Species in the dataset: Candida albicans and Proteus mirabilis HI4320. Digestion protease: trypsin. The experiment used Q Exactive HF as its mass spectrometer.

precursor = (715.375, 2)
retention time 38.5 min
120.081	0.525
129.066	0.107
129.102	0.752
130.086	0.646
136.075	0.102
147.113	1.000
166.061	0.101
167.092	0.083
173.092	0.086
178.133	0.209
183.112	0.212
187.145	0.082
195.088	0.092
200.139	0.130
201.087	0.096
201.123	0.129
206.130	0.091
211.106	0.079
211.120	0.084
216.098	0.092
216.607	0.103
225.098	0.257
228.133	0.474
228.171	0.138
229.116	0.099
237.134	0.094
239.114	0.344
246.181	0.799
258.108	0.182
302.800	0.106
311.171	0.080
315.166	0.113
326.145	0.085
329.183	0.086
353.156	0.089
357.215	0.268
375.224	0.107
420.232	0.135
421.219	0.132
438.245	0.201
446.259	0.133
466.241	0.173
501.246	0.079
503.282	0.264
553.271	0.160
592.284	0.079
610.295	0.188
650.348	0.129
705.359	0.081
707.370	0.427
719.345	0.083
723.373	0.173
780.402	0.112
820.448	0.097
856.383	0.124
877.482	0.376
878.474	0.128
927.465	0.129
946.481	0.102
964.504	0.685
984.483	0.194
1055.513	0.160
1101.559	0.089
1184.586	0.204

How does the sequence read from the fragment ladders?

The 2+ precursor at m/z 715.375 corresponds to a neutral mass of 1428.735 Da.

The y series goes from the C-terminus, and its starting value is water plus a proton (19.018):
y1 147.113: +128.095 = K
y2 246.181: +99.068 = V
y3 375.224: +129.043 = E
y4 446.259: +71.035 = A
y5 503.282: +57.023 = G
y6 650.348: +147.066 = F
y7 707.370: +57.022 = G
y8 820.448: +113.078 = L/I
y9 877.482: +57.034 = G
y10 964.504: +87.022 = S
y11 1101.559: +137.055 = H
MH+ minus the last y ion: 328.18 = a gap, not read here

Take a proton (1.007) as the start and read the b series from the N-terminus:
b2 228.133: +227.126 = perhaps A + R, or L/I + N, or Q + V (order unknown)
b3 329.183: +101.050 = T
b4 466.241: +137.058 = H
b5 553.271: +87.030 = S
b6 610.295: +57.024 = G
b7 723.373: +113.078 = L/I
b8 780.402: +57.029 = G
b9 927.465: +147.063 = F
b10 984.483: +57.018 = G
b11 1055.513: +71.030 = A
From the last b ion to the whole peptide (MH+, less water): 356.22 = a gap, not read here

Combined: [gap 227.126]THSGLGFGAEVK. These steps give only the mass of each gap. Read L as L or I.

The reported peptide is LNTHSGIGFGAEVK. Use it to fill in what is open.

The gap of 227.126 is LN, calculated 227.127.
Its calculated mass is 1428.736 Da, and the precursor gives 1428.735.

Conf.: 99%
Fragment ions: 147.113 = y1, 246.181 = y2, 375.224 = y3, 446.259 = y4, 503.282 = y5, 650.348 = y6, 707.370 = y7, 820.448 = y8, 877.482 = y9, 964.504 = y10, 1101.559 = y11, 228.133 = b2, 329.183 = b3, 466.241 = b4, 553.271 = b5, 610.295 = b6, 723.373 = b7, 780.402 = b8, 927.465 = b9, 984.483 = b10, 1055.513 = b11, 1184.586 = b12, 129.102 = y1-H2O, 130.086 = y1-NH3, 228.171 = y2-H2O, 357.215 = y3-H2O, 946.481 = y10-H2O, 211.106 = b2-NH3, 311.171 = b3-H2O, 592.284 = b6-H2O, 705.359 = b7-H2O, 200.139 = a2, 438.245 = a4, 129.066 = internal GA, 173.092 = internal AE-CO, 201.087 = internal AE, 201.123 = internal EV-CO, 211.120 = internal TH-CO, 216.098 = internal NT, 225.098 = internal HS, 229.116 = internal EV, 239.114 = internal TH, 258.108 = internal GAE, 315.166 = internal SGIG, 326.145 = internal THS, 353.156 = internal NTH, 120.081 = Imm-F